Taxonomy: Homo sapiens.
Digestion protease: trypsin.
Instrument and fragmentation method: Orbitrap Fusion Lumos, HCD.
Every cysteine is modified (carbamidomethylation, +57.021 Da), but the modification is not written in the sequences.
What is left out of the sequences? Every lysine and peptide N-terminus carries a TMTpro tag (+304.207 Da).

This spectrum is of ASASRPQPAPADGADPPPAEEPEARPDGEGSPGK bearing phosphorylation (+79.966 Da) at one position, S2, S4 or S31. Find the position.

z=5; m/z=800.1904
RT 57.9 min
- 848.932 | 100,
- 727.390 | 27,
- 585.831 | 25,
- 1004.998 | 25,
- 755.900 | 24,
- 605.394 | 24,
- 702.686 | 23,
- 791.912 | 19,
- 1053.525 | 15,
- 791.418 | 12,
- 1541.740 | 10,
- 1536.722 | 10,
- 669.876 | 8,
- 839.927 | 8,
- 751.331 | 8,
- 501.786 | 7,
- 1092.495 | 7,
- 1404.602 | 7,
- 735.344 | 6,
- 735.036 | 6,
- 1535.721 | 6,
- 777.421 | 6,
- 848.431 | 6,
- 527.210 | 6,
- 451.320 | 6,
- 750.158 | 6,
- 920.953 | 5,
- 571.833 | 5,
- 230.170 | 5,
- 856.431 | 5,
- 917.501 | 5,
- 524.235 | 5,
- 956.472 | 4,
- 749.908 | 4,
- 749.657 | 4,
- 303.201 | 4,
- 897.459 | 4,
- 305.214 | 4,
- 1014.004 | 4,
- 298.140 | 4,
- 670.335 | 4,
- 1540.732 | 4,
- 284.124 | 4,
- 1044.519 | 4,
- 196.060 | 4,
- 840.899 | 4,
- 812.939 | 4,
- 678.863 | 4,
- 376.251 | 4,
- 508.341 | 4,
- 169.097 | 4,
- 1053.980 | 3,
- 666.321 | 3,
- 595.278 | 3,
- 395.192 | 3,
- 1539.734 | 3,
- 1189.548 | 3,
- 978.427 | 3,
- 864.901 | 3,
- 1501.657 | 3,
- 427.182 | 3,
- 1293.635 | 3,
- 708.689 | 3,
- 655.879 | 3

When tested against b9^2 at 585.831, b12^2 at 727.390 and b15^2 at 848.932, the placement at S31 holds and the placement at S4 does not. The observation of b9^2 at 585.831, b12^2 at 727.390 and b15^2 at 848.932 is consistent with S31 and inconsistent with S2. The peptide is ASASRPQPAPADGADPPPAEEPEARPDGEGS[Phospho]PGK; the site is S31.

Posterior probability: 99%
What each peak is:
int. PA	169.097
int. PAD	284.124
int. PAE	298.140
y3^2	303.201
intact tag	305.214
b1	376.251
int. PPAE	395.192
int. PAEE	427.182
y1	451.320
b7^2	501.786
y2	508.341
int. PPAEE	524.235
int. PADGAD	527.210
b9^2	585.831
y3	605.394
int. PEARPD	666.321
b11^2	669.876
y11-H3PO4^2	678.863
b12^2	727.390
y18^3	735.344
b13^2	755.900
b14^2	791.418
y13-H3PO4^2	791.912
b15-H2O^2	839.927
y13^2	840.899
b15^2	848.932
y14-H3PO4^2	856.431
b16^2	897.459
y7-H3PO4	917.501
y15-H3PO4^2	920.953
b26^3	956.472
y17-H3PO4^2	1004.998
y18-H3PO4^2	1053.525
y17^2	1053.980